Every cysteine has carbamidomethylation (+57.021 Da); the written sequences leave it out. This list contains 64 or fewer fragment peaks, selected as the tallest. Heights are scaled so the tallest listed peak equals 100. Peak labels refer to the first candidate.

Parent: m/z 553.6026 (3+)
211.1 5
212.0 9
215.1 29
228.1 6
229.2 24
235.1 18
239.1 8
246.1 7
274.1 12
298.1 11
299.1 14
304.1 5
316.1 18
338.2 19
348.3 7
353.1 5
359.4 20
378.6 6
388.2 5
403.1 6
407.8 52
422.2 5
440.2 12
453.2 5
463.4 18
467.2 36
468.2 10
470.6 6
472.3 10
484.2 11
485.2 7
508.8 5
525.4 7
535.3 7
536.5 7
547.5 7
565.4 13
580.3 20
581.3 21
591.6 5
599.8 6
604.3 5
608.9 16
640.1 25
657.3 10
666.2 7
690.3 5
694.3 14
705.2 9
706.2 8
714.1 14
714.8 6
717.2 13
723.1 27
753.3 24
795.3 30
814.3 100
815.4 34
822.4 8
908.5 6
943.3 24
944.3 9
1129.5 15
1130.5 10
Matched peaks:
y2: 304.1
y3: 467.2
y4: 580.3
y5: 717.2
y5^2: 359.4
y6: 814.3
y6^2: 407.8
y7: 943.3
y8: 1129.5
y8^2: 565.4
y9^2: 608.9
y11^2: 723.1
b2: 215.1
y9-H2O^2: 599.8
precursor-H2O^3: 547.5
y3 isotope: 468.2
y6 isotope: 815.4
y7 isotope: 944.3
y8 isotope: 1130.5
Possible identities:
1. TLNNSWEPHIYER: 0.99
PTMs: none | Elemental formula: C74H107N21O23 | Mass error: +0.7 ppm | Backbone bonds with an ion: 9 of 12 | Protein match: Polyketide synthase PksN (pksN, O31782) | Position in protein: 4632-4644 | Organism: Bacillus subtilis | Precursor neutral mass: 1657.786 Da | Residues the ladder does not order: T1-L2, E12-R13

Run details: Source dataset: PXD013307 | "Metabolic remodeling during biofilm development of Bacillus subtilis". The origin of the sample is Bacillus subtilis subsp. subtilis NCIB 3610 = ATCC 6051 = DSM 10. Conditions of this sample: strain: NCIB 3610; material: pellicle biofilm cells; time: 32 h. Cleavage enzyme: trypsin. Ion dissociation was performed by HCD. Low-resolution MS/MS; allow 0.5 m/z on fragment masses.